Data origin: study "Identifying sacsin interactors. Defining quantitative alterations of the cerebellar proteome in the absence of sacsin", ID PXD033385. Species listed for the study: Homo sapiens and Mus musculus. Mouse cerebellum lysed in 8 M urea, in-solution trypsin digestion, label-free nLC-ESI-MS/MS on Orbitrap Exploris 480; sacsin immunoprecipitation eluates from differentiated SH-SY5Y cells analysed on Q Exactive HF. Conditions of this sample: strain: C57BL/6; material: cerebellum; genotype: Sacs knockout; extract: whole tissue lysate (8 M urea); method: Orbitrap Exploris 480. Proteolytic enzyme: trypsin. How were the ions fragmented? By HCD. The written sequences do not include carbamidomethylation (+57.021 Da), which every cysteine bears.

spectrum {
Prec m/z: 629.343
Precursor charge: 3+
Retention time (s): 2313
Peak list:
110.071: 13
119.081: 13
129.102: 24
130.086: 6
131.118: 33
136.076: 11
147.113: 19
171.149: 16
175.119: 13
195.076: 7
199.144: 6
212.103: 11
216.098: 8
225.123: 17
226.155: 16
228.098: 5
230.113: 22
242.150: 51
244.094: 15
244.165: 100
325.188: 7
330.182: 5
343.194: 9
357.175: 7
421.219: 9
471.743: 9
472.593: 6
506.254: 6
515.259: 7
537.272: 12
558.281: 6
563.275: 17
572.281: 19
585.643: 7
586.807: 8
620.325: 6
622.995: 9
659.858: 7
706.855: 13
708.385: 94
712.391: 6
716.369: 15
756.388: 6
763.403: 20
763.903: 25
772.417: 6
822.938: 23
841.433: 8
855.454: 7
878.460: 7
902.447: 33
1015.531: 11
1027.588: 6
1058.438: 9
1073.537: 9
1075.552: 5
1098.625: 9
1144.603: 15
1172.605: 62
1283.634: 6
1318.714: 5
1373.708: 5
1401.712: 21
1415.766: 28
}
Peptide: IQTQPGYANTLREAVPK, very strong, 99%
Formula: C83H136N24O26; Matched intensity: 50%; Cleavages seen: 8 of 16; Species: Mus musculus; Precursor neutral mass: 1885.007 Da
Peak annotations: y1 at 147.113 | y2 at 244.165 | y9 at 1027.588 | y10 at 1098.625 | y12 at 1318.714 | y12++ at 659.858 | y13 at 1415.766 | y13++ at 708.385 | y14++ at 772.417 | y15++ at 822.938 | b2 at 242.150 | b3 at 343.194 | y1-H2O at 129.102 | y1-NH3 at 130.086 | y2-H2O at 226.155 | y14-NH3++ at 763.903 | y16-NH3++ at 878.460 | b2-NH3 at 225.123 | b3-H2O at 325.188 | internal QT-H2O at 212.103 | internal NT at 216.098 | internal QT at 230.113 | Y immonium at 136.076